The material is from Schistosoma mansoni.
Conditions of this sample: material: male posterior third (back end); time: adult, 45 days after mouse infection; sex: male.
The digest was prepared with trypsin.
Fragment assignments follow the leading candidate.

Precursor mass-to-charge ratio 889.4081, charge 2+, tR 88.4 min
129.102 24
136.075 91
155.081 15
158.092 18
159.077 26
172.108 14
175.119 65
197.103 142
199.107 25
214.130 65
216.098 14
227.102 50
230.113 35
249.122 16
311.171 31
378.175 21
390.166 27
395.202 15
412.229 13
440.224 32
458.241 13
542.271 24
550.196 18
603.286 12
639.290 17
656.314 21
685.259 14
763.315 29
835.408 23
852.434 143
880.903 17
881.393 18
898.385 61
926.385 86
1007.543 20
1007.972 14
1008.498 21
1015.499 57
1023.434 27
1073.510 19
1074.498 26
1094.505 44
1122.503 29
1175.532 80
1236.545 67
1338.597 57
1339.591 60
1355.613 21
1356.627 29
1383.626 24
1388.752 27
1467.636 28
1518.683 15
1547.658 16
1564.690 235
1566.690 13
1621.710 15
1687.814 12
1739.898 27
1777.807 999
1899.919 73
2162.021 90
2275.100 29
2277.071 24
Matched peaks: y1 at 175.119; y3 at 395.202; y4 at 542.271; y5 at 656.314; y7 at 852.434; y8 at 1015.499; y9 at 1175.532; y10 at 1338.597; y11 at 1467.636; y12 at 1564.690; b2 at 214.130; b4 at 440.224; b5 at 603.286; b6 at 763.315; b7 at 926.385; b8 at 1023.434; b9 at 1122.503; b10 at 1236.545; b11 at 1383.626; y1-NH3 at 158.092; y3-NH3 at 378.175; y5-NH3 at 639.290; y7-NH3 at 835.408; y12-NH3 at 1547.658; b2-NH3 at 197.103; a4 at 412.229; a7 at 898.385; a9 at 1094.505; a11 at 1355.613; parent-NH3^2 at 880.903; parent at 1777.807; internal PE-CO at 199.107; internal PE at 227.102; internal PVN at 311.171; internal PEY at 390.166; internal PVNF at 458.241; internal PEYC(cam) at 550.196; immonium Y at 136.075; y10 iso1 at 1339.591; a11 iso1 at 1356.627
Ranking: {"GRPEYC(cam)YPVNFYGR": "99%"}
Modified residues: carbamidomethylation on C6; Chemical formula: C81H112N22O22S; Calculated monoisotopic mass: 1776.8042 Da; Precursor mass error: -1.4 ppm; Share of listed intensity explained: 83%; Source protein: Alpha-1,4 glucan phosphorylase (A0A3Q0KNL7); Residues: 190-203; Taxon: Schistosoma mansoni